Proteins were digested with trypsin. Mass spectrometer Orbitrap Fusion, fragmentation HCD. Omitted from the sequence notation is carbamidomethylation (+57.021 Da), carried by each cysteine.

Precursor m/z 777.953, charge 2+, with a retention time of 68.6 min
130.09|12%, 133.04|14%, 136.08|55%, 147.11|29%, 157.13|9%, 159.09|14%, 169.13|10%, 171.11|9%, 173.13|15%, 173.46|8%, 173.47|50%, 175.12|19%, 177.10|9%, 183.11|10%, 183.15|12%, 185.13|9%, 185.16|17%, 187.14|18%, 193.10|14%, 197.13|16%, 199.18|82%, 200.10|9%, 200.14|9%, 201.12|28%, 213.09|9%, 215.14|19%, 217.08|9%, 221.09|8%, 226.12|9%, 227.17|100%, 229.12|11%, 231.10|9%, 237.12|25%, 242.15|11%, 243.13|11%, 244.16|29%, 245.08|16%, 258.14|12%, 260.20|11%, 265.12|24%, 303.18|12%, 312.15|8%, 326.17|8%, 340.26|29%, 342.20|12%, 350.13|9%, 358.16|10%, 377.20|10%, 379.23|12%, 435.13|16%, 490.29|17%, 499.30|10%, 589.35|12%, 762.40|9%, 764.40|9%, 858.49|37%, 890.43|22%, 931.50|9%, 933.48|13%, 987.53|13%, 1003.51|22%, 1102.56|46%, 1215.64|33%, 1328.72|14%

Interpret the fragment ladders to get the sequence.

The 2+ precursor at m/z 777.953 corresponds to a neutral mass of 1553.891 Da.

The y-ion series, read from the C-terminus, with a start of 19.018 (water plus a proton):
y1 147.11: +128.09 = K
y3 377.20: +230.09 = a gap consistent with E + T, or M + V
y4 490.29: +113.09 = L/I
y5 589.35: +99.06 = V
y(n) 858.49: +269.14 = an open gap
y(n) 987.53: +129.04 = E
y(n) 1102.56: +115.03 = D
y(n) 1215.64: +113.08 = L/I
y(n) 1328.72: +113.08 = L/I
From: last y ion; to: whole peptide (MH+); difference: 226.18 = possibly L/I + L/I

b ladder, starting at 1.007 for a proton, read from the N-terminus:
b2 227.17: +226.16 = possibly L/I + L/I
b3 340.26: +113.09 = L/I

These steps get as far as <226.16>LLDE<269.14>VL<230.09>K, leaving the gaps open. Any L could be I.

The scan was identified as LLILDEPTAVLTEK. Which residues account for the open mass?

LL weighs 226.168, for the gap of 226.16.
PTA weighs 269.138, for the gap of 269.14.
TE weighs 230.090, for the gap of 230.09.
Whole peptide: calculated 1553.892 Da, measured 1553.891.

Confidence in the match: 99%
Ions assigned: 130.09 y1-NH3, 147.11 y1, 199.18 a2, 227.17 b2, 258.14 y2-H2O, 340.26 b3, 342.20 int(ILD), 358.16 int(LDE), 377.20 y3, 490.29 y4, 589.35 y5, 858.49 y8, 987.53 y9, 1102.56 y10, 1215.64 y11, 1328.72 y12